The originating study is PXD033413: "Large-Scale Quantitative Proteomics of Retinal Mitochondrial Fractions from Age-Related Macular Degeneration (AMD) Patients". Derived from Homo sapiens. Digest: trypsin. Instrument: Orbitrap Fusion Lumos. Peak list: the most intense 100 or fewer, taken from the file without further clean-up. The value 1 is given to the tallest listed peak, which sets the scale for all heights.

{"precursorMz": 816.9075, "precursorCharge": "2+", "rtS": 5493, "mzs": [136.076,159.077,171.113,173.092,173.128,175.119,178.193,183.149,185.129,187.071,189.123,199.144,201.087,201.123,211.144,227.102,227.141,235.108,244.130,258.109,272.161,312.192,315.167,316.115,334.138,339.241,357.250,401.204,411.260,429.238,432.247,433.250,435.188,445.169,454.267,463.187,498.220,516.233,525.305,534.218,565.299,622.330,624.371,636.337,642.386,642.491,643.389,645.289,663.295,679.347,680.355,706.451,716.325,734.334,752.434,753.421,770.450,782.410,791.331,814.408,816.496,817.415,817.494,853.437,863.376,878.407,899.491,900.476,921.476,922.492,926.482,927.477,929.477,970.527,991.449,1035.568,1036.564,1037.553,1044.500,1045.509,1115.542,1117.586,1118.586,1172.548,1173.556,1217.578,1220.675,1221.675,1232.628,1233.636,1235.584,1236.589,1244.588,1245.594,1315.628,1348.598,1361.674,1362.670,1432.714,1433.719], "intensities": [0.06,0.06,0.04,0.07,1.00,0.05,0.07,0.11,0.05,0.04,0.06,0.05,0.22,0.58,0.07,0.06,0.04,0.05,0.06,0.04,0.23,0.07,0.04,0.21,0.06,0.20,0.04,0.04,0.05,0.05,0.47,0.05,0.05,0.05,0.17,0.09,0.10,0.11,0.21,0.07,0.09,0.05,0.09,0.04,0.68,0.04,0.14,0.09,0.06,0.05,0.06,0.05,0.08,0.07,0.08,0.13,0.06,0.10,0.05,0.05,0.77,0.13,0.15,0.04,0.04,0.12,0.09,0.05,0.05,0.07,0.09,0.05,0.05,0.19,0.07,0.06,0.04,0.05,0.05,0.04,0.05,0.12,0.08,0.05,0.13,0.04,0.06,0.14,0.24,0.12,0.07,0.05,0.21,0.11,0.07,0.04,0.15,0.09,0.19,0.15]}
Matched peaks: 189.12 (y2+ +AV) | 432.25 (y4+ +KD) | 642.39 (y6+ +PI) | 770.45 (y7+ +Q) | 899.49 (y8+ +E) | 970.53 (y9+ +A) | 1117.59 (y10+ +F) | 1232.63 (y11+ +D) | 1361.67 (y12+ +E) | 1432.71 (y13+ +A) | 201.12 (b2+ +SL) | 272.16 (b3+ +A) | 401.20 (b4+ +E) | 516.23 (b5+ +D) | 663.30 (b6+ +F) | 734.33 (b7+ +A) | 863.38 (b8+ +E) | 991.45 (b9+ +Q) | 171.11 (y2-H2O+) | 624.37 (y6-H2O+) | 752.43 (y7-H2O+) | 753.42 (y7-NH3+) | 498.22 (b5-H2O+) | 645.29 (b6-H2O+) | 716.33 (b7-H2O+) | 173.13 (a2+) | 159.08 (int DA-CO) | 173.09 (int AE-CO) | 183.15 (int PI-CO) | 185.13 (int LA) | 187.07 (int DA) | 201.09 (int AE) | 211.14 (int PI) | 244.13 (int KD) | 258.11 (int EQ) | 315.17 (int KDA) | 316.12 (int AED) | 339.24 (int PIK) | 454.27 (int PIKD) | 463.19 (int AEDF) | 525.31 (int PIKDA) | 433.25 (y4+ isotope) | 643.39 (y6+ isotope) | 1118.59 (y10+ isotope) | 1233.64 (y11+ isotope) | 1362.67 (y12+ isotope) | 1433.72 (y13+ isotope)
Possible peptides:
#1 SLAEDFAEQPIKDAV [very strong, 99%]
Elemental formula: C72H113N17O26; Calculated monoisotopic mass: 1631.8043 Da; Share of listed intensity explained: 63%; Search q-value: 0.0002; Protein: Hypoxia up-regulated protein 1 (HYOU1, Q9Y4L1); Protein's organism: Homo sapiens; Peptide ends: one end was not made by the enzyme